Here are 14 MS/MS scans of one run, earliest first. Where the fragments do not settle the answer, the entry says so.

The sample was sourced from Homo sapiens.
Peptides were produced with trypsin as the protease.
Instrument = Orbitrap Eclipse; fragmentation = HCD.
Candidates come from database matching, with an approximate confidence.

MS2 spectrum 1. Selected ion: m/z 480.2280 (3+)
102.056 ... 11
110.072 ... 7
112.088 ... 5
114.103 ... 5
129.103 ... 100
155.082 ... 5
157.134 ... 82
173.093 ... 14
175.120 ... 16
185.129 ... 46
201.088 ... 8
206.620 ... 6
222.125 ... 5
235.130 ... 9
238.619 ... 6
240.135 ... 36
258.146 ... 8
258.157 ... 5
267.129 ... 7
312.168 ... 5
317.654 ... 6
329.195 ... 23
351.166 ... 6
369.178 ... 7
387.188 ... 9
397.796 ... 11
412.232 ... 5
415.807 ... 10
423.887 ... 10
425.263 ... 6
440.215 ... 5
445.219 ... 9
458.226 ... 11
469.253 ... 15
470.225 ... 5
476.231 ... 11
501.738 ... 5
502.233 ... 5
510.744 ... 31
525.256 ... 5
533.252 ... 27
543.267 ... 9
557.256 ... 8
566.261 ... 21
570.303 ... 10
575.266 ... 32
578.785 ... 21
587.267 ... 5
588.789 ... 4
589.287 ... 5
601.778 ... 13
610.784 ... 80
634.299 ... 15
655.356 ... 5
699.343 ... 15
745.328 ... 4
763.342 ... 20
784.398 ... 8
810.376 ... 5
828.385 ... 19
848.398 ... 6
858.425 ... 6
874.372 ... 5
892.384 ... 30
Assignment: unidentified

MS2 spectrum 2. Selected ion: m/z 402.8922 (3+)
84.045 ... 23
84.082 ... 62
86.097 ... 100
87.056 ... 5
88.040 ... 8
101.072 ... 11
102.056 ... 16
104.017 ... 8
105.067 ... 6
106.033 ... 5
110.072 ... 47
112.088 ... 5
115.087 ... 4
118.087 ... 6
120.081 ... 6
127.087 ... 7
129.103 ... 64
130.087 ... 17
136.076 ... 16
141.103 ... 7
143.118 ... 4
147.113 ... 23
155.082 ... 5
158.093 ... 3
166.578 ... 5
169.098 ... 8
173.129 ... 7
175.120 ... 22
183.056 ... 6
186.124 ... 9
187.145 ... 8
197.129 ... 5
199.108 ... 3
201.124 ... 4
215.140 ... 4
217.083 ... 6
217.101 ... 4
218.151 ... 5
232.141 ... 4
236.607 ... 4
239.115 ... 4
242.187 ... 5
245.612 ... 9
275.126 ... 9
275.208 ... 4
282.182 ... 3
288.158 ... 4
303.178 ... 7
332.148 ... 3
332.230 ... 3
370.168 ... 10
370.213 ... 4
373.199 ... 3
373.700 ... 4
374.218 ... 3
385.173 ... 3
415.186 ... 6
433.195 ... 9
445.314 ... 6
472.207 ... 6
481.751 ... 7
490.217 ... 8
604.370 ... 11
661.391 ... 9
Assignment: HH[Carbamidomethyl]ASISELKK (25%); else HHASISELK[Carbamidomethyl]K (20%); else H[Carbamidomethyl]HASISELKK (15%); else something unlisted (40%)
Peak annotations (best match): y1 = 147.11 | y2 = 275.21 | y5 = 604.37 | b2 = 332.15 | b2 2+ = 166.58 | b4 = 490.22 | b4 2+ = 245.61 | y1-H2O = 129.10 | y1-NH3 = 130.09 | b3-H2O = 385.17 | b4-H2O = 472.21 | b4-H2O 2+ = 236.61 | internal-SIS = 288.16 | immonium E-H2O = 84.05 | immonium K-NH3 = 84.08 | immonium L/I = 86.10 | immonium E = 102.06 | immonium H = 110.07

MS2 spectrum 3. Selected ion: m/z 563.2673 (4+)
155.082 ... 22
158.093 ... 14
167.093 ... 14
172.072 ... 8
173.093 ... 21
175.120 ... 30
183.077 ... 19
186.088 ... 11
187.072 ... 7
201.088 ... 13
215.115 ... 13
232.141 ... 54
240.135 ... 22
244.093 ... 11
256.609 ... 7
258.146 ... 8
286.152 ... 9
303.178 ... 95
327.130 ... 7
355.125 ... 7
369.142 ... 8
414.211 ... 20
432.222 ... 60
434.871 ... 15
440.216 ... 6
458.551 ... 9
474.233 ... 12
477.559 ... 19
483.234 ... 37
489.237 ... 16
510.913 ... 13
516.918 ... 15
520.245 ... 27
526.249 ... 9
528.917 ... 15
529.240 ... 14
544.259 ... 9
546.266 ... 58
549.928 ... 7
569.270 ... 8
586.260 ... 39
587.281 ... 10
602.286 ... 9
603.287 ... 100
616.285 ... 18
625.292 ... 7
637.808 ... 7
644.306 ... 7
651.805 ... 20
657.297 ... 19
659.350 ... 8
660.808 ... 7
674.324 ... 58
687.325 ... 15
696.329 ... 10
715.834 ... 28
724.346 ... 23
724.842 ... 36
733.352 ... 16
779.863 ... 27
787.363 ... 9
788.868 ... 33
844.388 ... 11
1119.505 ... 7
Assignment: EAEKFGQGAH[Carbamidomethyl]HAAGQAGNEAGR (35%); else EAEKFGQGAHH[Carbamidomethyl]AAGQAGNEAGR (35%); else something unlisted (30%)
Peak annotations (best match): y1 = 175.12 | y2 = 232.14 | y3 = 303.18 | y4 = 432.22 | y5 = 546.27 | y6 = 603.29 | y7 = 674.32 | b2 = 201.09 | b11 2+ = 625.29 | b12 2+ = 660.81 | b13 2+ = 696.33 | b14 2+ = 724.84 | b15 2+ = 788.87 | b15 3+ = 526.25 | b16 3+ = 549.93 | y1-NH3 = 158.09 | y2-NH3 = 215.12 | y3-NH3 = 286.15 | y4-H2O = 414.21 | y5-NH3 = 529.24 | y6-NH3 = 586.26 | y7-NH3 = 657.30 | b2-H2O = 183.08 | b4-H2O = 440.22 | b5-H2O = 587.28 | b6-H2O = 644.31 | b11-H2O 2+ = 616.29 | b12-H2O 2+ = 651.81 | b13-H2O 2+ = 687.33 | b14-H2O 2+ = 715.83 | b15-H2O 2+ = 779.86 | b17-NH3 2+ = 844.39 | a2 = 173.09 | internal-GN = 172.07 | internal-GQ = 186.09 | internal-EK-H2O = 240.14 | internal-NE = 244.09 | internal-EK = 258.15

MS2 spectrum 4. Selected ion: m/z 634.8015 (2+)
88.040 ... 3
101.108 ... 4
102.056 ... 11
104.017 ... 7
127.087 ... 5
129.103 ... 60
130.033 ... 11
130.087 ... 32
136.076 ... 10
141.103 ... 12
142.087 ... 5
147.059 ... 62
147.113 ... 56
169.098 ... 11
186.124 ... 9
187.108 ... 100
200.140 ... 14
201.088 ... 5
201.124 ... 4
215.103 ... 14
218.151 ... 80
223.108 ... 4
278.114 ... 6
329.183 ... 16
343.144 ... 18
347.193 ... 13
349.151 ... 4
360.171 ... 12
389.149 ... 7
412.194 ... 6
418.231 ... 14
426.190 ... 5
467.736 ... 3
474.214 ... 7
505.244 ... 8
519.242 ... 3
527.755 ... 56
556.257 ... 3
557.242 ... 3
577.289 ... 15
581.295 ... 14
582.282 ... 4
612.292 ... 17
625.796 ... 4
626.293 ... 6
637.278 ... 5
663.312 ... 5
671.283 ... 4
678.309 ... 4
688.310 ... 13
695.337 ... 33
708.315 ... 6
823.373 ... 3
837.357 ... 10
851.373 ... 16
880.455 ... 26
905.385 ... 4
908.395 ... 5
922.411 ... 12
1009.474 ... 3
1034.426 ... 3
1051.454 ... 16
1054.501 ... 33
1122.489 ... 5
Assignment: DVC[Propionamide]KNYQEAK (75%); else something unlisted (25%)
Peak annotations: y1 = 147.11 | y2 = 218.15 | y3 = 347.19 | y7 = 880.46 | y8 = 1054.50 | y8 2+ = 527.76 | y9 2+ = 577.29 | b2 = 215.10 | b3 = 389.15 | b7 = 922.41 | b8 = 1051.45 | b9 = 1122.49 | y1-H2O = 129.10 | y1-NH3 = 130.09 | y2-H2O = 200.14 | y2-NH3 = 201.12 | y3-H2O = 329.18 | y8-NH3 2+ = 519.24 | b7-NH3 = 905.39 | b8-NH3 = 1034.43 | a1 = 88.04 | a2 = 187.11 | precursor-H2O 2+ = 625.80 | precursor-NH3 2+ = 626.29 | internal-EA = 201.09 | internal-NY = 278.11 | immonium K = 101.11 | immonium E = 102.06 | immonium Y = 136.08

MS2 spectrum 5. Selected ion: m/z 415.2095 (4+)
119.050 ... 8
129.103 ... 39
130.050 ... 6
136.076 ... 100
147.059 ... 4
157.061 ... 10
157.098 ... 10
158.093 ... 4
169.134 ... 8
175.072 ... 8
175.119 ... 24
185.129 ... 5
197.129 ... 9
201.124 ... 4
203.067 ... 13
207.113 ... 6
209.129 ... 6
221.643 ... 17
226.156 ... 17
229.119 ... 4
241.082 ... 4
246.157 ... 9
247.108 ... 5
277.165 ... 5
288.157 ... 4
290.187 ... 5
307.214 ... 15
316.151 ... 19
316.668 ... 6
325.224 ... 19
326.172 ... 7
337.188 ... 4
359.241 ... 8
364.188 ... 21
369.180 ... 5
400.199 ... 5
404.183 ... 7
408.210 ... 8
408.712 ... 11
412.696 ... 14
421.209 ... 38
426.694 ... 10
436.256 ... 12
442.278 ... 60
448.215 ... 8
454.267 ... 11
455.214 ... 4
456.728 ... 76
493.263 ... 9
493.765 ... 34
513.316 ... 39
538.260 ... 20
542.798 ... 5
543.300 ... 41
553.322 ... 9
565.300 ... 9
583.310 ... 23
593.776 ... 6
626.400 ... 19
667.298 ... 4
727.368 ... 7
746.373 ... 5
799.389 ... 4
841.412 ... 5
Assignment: KPVEEYANC[Carbamidomethyl]HLARA (99%)
Peak annotations: y2 = 246.16 | y6 = 727.37 | y6 2+ = 364.19 | y7 = 841.41 | y7 2+ = 421.21 | y8 2+ = 456.73 | y9 2+ = 538.26 | y11 2+ = 667.30 | b2 = 226.16 | b3 = 325.22 | b4 = 454.27 | b5 = 583.31 | b6 = 746.37 | y7-NH3 2+ = 412.70 | y8-NH3 2+ = 448.22 | y10-H2O 2+ = 593.78 | b2-NH3 = 209.13 | b3-H2O = 307.21 | b4-H2O = 436.26 | b5-H2O = 565.30 | internal-PV-CO = 169.13 | internal-LA = 185.13 | internal-PV = 197.13 | internal-VE-CO = 201.12 | internal-VE = 229.12 | internal-PVE = 326.17 | internal-PVEE = 455.21 | immonium Y = 136.08

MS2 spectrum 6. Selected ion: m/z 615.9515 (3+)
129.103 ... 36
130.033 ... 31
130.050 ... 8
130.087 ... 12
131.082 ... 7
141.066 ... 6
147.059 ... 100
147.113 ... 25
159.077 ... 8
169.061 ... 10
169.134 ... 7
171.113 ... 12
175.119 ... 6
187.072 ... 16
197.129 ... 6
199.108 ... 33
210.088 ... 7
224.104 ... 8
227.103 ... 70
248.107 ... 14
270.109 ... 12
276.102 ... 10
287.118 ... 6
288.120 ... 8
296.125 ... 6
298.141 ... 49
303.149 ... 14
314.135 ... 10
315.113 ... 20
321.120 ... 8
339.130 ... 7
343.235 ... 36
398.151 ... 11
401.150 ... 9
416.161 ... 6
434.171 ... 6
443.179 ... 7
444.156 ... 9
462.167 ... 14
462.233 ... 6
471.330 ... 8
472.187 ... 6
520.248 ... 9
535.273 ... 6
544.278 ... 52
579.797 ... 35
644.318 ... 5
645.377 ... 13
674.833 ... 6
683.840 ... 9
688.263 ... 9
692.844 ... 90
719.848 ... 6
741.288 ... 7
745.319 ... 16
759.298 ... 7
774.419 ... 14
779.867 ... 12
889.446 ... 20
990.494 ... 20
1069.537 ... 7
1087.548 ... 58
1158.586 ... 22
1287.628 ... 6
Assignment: SEAC[Propionamide]PAAHHHPTYEPK (35%); else something unlisted (65%)
Peak annotations: y1 = 147.11 | y11 = 1287.63 | y11 2+ = 644.32 | y12 2+ = 692.84 | y13 2+ = 779.87 | y13 3+ = 520.25 | b3 = 288.12 | b4 = 462.17 | y1-H2O = 129.10 | y1-NH3 = 130.09 | y12-H2O 2+ = 683.84 | b3-H2O = 270.11 | b4-H2O = 444.16 | a4 = 434.17

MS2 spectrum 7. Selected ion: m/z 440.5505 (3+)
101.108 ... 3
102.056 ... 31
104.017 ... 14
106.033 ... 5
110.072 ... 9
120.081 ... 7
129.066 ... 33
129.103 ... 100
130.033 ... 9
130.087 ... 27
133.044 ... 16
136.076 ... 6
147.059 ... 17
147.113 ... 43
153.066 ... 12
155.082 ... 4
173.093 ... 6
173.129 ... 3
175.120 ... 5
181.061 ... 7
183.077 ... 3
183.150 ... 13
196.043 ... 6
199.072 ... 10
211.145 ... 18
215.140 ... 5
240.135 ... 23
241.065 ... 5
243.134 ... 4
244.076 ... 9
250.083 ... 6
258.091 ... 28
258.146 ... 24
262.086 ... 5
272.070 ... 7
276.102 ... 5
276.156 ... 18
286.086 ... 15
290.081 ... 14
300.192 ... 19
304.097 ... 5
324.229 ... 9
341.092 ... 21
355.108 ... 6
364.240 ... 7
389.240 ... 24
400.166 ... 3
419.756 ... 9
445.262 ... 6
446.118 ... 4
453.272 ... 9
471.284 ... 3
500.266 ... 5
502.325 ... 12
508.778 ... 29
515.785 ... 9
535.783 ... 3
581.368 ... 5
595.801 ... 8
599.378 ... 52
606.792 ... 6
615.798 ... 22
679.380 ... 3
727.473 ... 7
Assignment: EC[Carbamidomethyl]C[Propionamide]EKPLLEK (75%); else something unlisted (25%)
Peak annotations: y1 = 147.11 | y2 = 276.16 | y3 = 389.24 | y4 = 502.33 | y5 = 599.38 | y5 2+ = 300.19 | y6 = 727.47 | y6 2+ = 364.24 | y8 2+ = 515.79 | y9 2+ = 595.80 | b2 = 290.08 | y1-H2O = 129.10 | y1-NH3 = 130.09 | y2-H2O = 258.15 | y5-H2O = 581.37 | y7-H2O 2+ = 419.76 | b2-H2O = 272.07 | b3-H2O = 446.12 | a1 = 102.06 | a2 = 262.09 | internal-PLL = 324.23 | internal-PLLE = 453.27 | immonium K = 101.11 | immonium C(cam) = 133.04

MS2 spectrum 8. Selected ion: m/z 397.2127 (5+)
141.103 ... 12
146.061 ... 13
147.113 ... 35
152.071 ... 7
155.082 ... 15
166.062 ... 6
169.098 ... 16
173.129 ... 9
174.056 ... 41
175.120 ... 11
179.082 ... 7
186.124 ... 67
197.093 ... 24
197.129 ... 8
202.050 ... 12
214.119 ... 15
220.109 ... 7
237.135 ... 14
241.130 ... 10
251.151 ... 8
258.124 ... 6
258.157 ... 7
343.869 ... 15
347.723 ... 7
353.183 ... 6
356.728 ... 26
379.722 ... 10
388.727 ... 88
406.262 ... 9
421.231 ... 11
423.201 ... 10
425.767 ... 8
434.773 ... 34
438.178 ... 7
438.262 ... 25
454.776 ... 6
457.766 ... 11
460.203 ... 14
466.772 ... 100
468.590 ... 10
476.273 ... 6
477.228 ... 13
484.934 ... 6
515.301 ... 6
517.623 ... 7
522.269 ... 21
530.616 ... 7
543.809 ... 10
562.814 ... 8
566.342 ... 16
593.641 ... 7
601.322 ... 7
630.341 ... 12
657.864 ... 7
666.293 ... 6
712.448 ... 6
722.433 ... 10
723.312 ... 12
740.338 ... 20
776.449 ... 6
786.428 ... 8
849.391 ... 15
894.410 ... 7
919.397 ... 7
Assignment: NVW[Dioxidation]VHLDGPGVTRPM[Oxidation]KK (60%); else NVW[Dioxidation]VHLDGPGVTRP[Oxidation]MKK (25%); else something unlisted (15%)
Peak annotations (best match): y1 = 147.11 | y6 = 776.45 | y6 2+ = 388.73 | y7 2+ = 438.26 | y8 2+ = 466.77 | y9 2+ = 515.30 | y9 3+ = 343.87 | y10 2+ = 543.81 | y11 2+ = 601.32 | y12 2+ = 657.86 | y14 3+ = 517.62 | b2 = 214.12 | b8 2+ = 477.23 | y6-CH4SO = 712.45 | y6-CH4SO 2+ = 356.73 | y6-H2O 2+ = 379.72 | y7-CH4SO 2+ = 406.26 | y8-CH4SO 2+ = 434.77 | y8-H2O 2+ = 457.77 | b2-NH3 = 197.09 | a2 = 186.12 | internal-GP = 155.08 | internal-VH = 237.14 | internal-HL = 251.15 | internal-TR = 258.16 | internal-HLDG = 423.20

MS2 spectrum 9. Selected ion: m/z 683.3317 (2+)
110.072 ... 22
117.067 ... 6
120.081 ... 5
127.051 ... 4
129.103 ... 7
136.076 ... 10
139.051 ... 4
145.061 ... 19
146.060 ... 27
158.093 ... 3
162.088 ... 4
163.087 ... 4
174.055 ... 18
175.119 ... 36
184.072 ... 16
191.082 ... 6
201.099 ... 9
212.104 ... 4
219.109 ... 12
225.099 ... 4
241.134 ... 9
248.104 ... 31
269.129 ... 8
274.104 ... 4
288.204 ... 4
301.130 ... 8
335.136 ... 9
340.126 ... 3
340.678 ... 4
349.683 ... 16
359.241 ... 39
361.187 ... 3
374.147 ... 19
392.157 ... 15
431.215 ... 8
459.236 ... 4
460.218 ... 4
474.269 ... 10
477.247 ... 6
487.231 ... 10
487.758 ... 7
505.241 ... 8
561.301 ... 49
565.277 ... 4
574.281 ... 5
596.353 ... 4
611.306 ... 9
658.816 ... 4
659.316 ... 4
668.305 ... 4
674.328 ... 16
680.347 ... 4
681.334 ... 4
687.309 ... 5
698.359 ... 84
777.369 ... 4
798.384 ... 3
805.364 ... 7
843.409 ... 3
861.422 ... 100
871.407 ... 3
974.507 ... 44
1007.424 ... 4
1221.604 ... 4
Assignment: GSGW[Trp->Kynurenin]LYHSDAIR (90%)
Peak annotations: y1 = 175.12 | y2 = 288.20 | y3 = 359.24 | y4 = 474.27 | y5 = 561.30 | y6 = 698.36 | y6 2+ = 349.68 | y7 = 861.42 | y7 2+ = 431.22 | y8 = 974.51 | y8 2+ = 487.76 | y10 = 1221.60 | y10 2+ = 611.31 | b2 = 145.06 | b4 = 392.16 | b5 = 505.24 | b6 = 668.31 | b7 = 805.36 | b9 = 1007.42 | y1-NH3 = 158.09 | y6-H2O = 680.35 | y6-NH3 = 681.33 | y6-H2O 2+ = 340.68 | y7-H2O = 843.41 | y9-NH3 2+ = 574.28 | b2-H2O = 127.05 | b3-H2O = 184.07 | b4-H2O = 374.15 | b5-H2O = 487.23 | a2 = 117.07 | a5 = 477.25 | a7 = 777.37 | precursor-H2O 2+ = 674.33 | internal-HS = 225.10 | internal-GW[Trp->Kynurenin] = 248.10 | internal-SDA = 274.10 | internal-YH = 301.13 | internal-SGW[Trp->Kynurenin] = 335.14 | internal-HSD = 340.13 | internal-GW[Trp->Kynurenin]L = 361.19 | immonium H = 110.07 | immonium Y = 136.08

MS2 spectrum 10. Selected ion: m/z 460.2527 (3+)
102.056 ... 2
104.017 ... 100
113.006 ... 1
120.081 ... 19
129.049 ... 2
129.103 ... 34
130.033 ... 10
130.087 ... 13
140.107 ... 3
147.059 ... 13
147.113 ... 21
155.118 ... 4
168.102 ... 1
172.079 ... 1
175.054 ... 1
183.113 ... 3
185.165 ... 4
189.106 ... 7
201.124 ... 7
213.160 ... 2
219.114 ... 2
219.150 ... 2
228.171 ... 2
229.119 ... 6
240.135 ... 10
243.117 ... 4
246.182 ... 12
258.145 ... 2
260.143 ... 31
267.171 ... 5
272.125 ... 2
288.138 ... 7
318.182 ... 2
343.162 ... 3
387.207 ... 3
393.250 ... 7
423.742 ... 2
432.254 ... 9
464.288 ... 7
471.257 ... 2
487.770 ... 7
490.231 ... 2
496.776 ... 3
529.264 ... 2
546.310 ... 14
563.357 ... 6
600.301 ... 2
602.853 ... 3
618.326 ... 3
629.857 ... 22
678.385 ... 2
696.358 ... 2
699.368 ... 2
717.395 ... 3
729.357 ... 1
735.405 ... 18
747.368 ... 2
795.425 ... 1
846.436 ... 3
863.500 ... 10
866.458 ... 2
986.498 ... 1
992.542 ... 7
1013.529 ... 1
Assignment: C[Propionamide]LVEKGDVAFVK (90%)
Peak annotations: y1 = 147.11 | y2 = 246.18 | y3 = 393.25 | y4 = 464.29 | y5 = 563.36 | y6 = 678.39 | y7 = 735.41 | y8 = 863.50 | y8 2+ = 432.25 | y9 = 992.54 | y9 2+ = 496.78 | y10 2+ = 546.31 | y11 2+ = 602.85 | b2 = 288.14 | b3 = 387.21 | b9 = 986.50 | y1-H2O = 129.10 | y1-NH3 = 130.09 | y2-H2O = 228.17 | y7-H2O = 717.40 | y8-NH3 2+ = 423.74 | y9-H2O 2+ = 487.77 | a1 = 147.06 | a2 = 260.14 | internal-LV-CO = 185.17 | internal-VE-CO = 201.12 | internal-LV = 213.16 | internal-AF = 219.11 | internal-VE = 229.12 | internal-EK-H2O = 240.14 | internal-EK = 258.15 | internal-GDV = 272.13 | internal-VAF = 318.18 | internal-GDVA = 343.16 | immonium E = 102.06 | immonium F = 120.08

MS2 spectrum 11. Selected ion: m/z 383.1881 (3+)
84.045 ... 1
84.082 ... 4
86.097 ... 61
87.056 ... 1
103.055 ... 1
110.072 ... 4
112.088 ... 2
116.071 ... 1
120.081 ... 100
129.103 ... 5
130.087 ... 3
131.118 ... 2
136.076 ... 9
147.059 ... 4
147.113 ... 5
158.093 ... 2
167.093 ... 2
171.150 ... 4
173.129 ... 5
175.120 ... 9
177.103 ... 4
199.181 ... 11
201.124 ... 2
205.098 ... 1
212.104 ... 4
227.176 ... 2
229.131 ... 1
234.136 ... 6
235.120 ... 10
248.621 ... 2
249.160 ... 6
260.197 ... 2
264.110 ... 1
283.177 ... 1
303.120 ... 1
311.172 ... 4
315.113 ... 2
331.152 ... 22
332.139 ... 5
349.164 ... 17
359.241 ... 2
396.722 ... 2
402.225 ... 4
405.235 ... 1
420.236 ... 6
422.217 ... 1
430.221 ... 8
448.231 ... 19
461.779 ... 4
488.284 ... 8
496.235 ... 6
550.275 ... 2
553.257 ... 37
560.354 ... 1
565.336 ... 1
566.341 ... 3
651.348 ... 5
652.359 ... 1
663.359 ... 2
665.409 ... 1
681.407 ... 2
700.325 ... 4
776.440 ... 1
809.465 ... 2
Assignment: HPNVFGFC[Propionamide]R (70%); else something unlisted (30%)
Peak annotations: y1 = 175.12 | y3 = 496.24 | y3 2+ = 248.62 | y4 = 553.26 | y5 = 700.33 | b2 = 235.12 | b3 = 349.16 | b4 = 448.23 | y1-NH3 = 158.09 | b3-H2O = 331.15 | b3-NH3 = 332.14 | b4-H2O = 430.22 | a4 = 420.24 | internal-FG-CO = 177.10 | internal-FG = 205.10 | internal-PN = 212.10 | internal-PNV = 311.17 | immonium N = 87.06 | immonium H = 110.07 | immonium R-NH3 = 112.09 | immonium F = 120.08

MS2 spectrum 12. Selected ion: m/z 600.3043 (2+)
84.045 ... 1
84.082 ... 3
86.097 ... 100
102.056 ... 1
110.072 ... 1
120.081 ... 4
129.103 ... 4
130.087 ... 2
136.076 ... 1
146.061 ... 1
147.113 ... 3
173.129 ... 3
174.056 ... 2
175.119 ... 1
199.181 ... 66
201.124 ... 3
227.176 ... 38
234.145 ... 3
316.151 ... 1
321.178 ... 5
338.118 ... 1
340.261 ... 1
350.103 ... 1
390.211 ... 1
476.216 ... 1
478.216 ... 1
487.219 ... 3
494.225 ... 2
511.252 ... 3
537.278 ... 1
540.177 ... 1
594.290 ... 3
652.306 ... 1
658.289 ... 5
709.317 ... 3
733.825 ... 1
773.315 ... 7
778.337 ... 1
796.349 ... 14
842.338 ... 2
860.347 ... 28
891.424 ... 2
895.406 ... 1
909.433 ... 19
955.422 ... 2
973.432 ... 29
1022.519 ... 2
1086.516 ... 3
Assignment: LLLSDM[Oxidation]W[Trp->Kynurenin]SSK (90%)
Peak annotations: y1 = 147.11 | y2 = 234.15 | y3 = 321.18 | y4 = 511.25 | y5 = 658.29 | y6 = 773.32 | y7 = 860.35 | y8 = 973.43 | y8 2+ = 487.22 | y9 = 1086.52 | b2 = 227.18 | b3 = 340.26 | y1-H2O = 129.10 | y1-NH3 = 130.09 | y4-NH3 = 494.23 | y5-CH4SO = 594.29 | y6-CH4SO = 709.32 | y7-CH4SO = 796.35 | y7-H2O = 842.34 | y8-CH4SO = 909.43 | y8-H2O = 955.42 | y8-H2O 2+ = 478.22 | y9-CH4SO = 1022.52 | a2 = 199.18 | internal-LS-CO = 173.13 | internal-LS = 201.12 | internal-LSD = 316.15 | internal-M[Oxidation]W[Trp->Kynurenin] = 338.12 | internal-SDM[Oxidation] = 350.10 | internal-SDM[Oxidation]W[Trp->Kynurenin] = 540.18 | immonium K-NH3 = 84.08 | immonium L/I = 86.10

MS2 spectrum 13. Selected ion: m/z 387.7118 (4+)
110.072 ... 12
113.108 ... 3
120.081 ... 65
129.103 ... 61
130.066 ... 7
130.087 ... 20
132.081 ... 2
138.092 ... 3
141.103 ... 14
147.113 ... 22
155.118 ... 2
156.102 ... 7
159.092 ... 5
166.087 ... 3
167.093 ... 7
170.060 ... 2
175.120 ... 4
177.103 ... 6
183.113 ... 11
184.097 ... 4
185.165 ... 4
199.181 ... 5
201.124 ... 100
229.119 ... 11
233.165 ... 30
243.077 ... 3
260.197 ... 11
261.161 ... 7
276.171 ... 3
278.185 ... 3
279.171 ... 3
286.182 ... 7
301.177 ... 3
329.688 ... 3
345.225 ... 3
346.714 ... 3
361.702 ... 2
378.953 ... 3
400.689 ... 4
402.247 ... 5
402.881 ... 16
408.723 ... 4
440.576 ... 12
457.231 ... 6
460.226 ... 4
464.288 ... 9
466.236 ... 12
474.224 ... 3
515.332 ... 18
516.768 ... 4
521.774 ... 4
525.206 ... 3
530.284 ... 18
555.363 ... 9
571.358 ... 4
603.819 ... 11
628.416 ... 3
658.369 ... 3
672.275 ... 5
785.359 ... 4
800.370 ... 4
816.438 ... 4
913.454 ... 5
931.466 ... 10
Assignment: DLLFKDSAH[Carbamidomethyl]GFLK (75%); else something unlisted (25%)
Peak annotations: y1 = 147.11 | y2 = 260.20 | y4 = 464.29 | y5 = 658.37 | y5 2+ = 329.69 | y7 = 816.44 | y7 2+ = 408.72 | y8 = 931.47 | y8 2+ = 466.24 | y9 2+ = 530.28 | y10 2+ = 603.82 | y10 3+ = 402.88 | y11 3+ = 440.58 | b2 = 229.12 | y1-H2O = 129.10 | y1-NH3 = 130.09 | y8-H2O = 913.45 | y8-H2O 2+ = 457.23 | y9-NH3 2+ = 521.77 | a2 = 201.12 | internal-LF-CO = 233.17 | internal-LF = 261.16 | internal-FK = 276.17 | immonium H = 110.07 | immonium F = 120.08

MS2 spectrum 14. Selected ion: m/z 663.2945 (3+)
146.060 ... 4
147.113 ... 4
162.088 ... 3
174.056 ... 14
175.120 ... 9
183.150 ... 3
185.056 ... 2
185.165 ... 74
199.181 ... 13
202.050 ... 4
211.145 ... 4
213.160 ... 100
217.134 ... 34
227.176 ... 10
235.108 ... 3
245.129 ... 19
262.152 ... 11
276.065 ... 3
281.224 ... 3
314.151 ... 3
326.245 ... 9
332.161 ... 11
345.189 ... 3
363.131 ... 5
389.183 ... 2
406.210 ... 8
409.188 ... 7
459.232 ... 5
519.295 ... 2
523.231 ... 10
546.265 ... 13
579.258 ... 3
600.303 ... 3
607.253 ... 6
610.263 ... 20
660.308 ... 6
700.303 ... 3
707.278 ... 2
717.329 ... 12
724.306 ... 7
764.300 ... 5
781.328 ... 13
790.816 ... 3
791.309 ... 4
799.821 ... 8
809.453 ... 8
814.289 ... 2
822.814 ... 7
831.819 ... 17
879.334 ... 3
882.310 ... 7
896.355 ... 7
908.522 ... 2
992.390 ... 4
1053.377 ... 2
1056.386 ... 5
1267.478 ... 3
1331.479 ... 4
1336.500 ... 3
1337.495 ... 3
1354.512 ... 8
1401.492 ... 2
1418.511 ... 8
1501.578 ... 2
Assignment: VIIPFSGW[Dioxidation]C[Carbamidomethyl]DGNSNM[Oxidation]SR (85%); else something unlisted (15%)
Peak annotations: y1 = 175.12 | y2 = 262.15 | y3 = 409.19 | y4 = 523.23 | y5 = 610.26 | y6 = 724.31 | y7 = 781.33 | y8 = 896.36 | y9 = 1056.39 | y11 = 1331.48 | y12 = 1418.51 | y14 2+ = 831.82 | b2 = 213.16 | b3 = 326.25 | y3-CH4SO = 345.19 | y4-CH4SO = 459.23 | y5-CH4SO = 546.27 | y6-CH4SO = 660.31 | y6-NH3 = 707.28 | y7-CH4SO = 717.33 | y7-NH3 = 764.30 | y8-NH3 = 879.33 | y9-CH4SO = 992.39 | y11-CH4SO = 1267.48 | y12-CH4SO = 1354.51 | y12-NH3 = 1401.49 | y13-CH4SO = 1501.58 | y14-CH4SO 2+ = 799.82 | y14-H2O 2+ = 822.81 | a2 = 185.17 | internal-IP-CO = 183.15 | internal-II-CO = 199.18 | internal-IP = 211.15 | internal-PF-CO = 217.13 | internal-II = 227.18 | internal-FS = 235.11 | internal-PF = 245.13 | internal-C[Carbamidomethyl]D = 276.07 | internal-PFS-H2O = 314.15 | internal-PFS = 332.16 | internal-SGW[Dioxidation] = 363.13 | internal-PFSG = 389.18 | internal-PFSGW[Dioxidation] = 607.25